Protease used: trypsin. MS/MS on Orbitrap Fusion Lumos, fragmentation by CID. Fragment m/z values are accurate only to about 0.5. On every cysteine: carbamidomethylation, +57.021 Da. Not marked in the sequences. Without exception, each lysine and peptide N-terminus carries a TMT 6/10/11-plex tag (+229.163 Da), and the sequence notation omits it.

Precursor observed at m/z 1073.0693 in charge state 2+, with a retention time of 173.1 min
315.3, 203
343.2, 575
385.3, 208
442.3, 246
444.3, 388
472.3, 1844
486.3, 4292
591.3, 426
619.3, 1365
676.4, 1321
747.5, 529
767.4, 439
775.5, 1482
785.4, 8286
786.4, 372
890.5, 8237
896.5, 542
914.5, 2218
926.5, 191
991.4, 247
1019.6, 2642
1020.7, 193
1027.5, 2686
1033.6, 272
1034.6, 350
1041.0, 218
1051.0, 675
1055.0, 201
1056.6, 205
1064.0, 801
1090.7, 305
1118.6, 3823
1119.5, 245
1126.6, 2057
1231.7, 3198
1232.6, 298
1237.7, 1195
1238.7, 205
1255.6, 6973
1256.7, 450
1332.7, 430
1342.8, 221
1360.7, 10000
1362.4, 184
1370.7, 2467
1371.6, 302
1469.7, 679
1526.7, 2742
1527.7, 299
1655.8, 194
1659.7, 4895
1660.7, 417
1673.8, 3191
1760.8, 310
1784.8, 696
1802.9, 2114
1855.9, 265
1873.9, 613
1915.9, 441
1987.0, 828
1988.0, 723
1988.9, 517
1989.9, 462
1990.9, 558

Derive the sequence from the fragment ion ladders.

Precursor neutral mass is 2144.124 Da (m/z 1073.0693, charge state 2+).

y ions: C-terminus first, starting mass water plus a proton (19.018):
y? 385.3: +366.3 = a gap of unknown composition
y? 486.3: +101.0 = T
y? 785.4: +299.1 = a gap that fits L/I + W (order open)
y? 914.5: +129.1 = E
y? 1027.5: +113.0 = L/I
y? 1126.6: +99.1 = V
y? 1255.6: +129.0 = E
y? 1370.7: +115.1 = D
y? 1469.7: +99.0 = V
y? 1526.7: +57.0 = G
y? 1673.8: +147.1 = F
y? 1802.9: +129.1 = E
Between the last y ion and the whole peptide (MH+): 342.2 = L/I with the terminal +229.16

With a proton (1.007) as the starting point, the b ladder from the N-terminus reads:
b1 343.2: +342.2 = L/I with the terminal +229.16
b2 472.3: +129.1 = E
b3 619.3: +147.0 = F
b4 676.4: +57.1 = G
b5 775.5: +99.1 = V
b6 890.5: +115.0 = D
b7 1019.6: +129.1 = E
b8 1118.6: +99.0 = V
b9 1231.7: +113.1 = L/I
b10 1360.7: +129.0 = E
b? 1659.7: +299.0 = a gap that fits L/I + W (order open)
b? 1760.8: +101.1 = T
b? 1873.9: +113.1 = L/I
Step from the last b ion to MH+ less water: 253.2 = a gap that fits P + R (order open)

Sequence with mass gaps: LEFGVDEVLE[gap 299.0]TL[gap 253.2]. Each L may be isoleucine.

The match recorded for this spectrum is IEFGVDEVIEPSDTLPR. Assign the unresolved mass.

PSD accounts for the 299.0 gap (calc. 299.112).
PR accounts for the 253.2 gap (calc. 253.154).
The whole peptide comes to 2144.120 Da, against 2144.124 measured.

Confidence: 0.99
Explained peaks:
315.3 → a1
343.2 → b1
385.3 → y3
444.3 → a2
472.3 → b2
486.3 → y4
591.3 → a3
619.3 → b3
676.4 → b4
747.5 → a5
767.4 → y7-H2O
775.5 → b5
785.4 → y7
786.4 → y7 iso1
890.5 → b6
896.5 → y8-H2O
914.5 → y8
991.4 → a7
1019.6 → b7
1020.7 → b7 iso1
1027.5 → y9
1064.0 → precursor-H2O^2+
1090.7 → a8
1118.6 → b8
1119.5 → b8 iso1
1126.6 → y10
1231.7 → b9
1232.6 → b9 iso1
1237.7 → y11-H2O
1255.6 → y11
1256.7 → y11 iso1
1332.7 → a10
1342.8 → b10-H2O
1360.7 → b10
1370.7 → y12
1371.6 → y12 iso1
1469.7 → y13
1526.7 → y14
1527.7 → y14 iso1
1655.8 → y15-H2O
1659.7 → b13
1660.7 → b13 iso1
1673.8 → y15
1760.8 → b14
1784.8 → y16-H2O
1802.9 → y16
1855.9 → b15-H2O
1873.9 → b15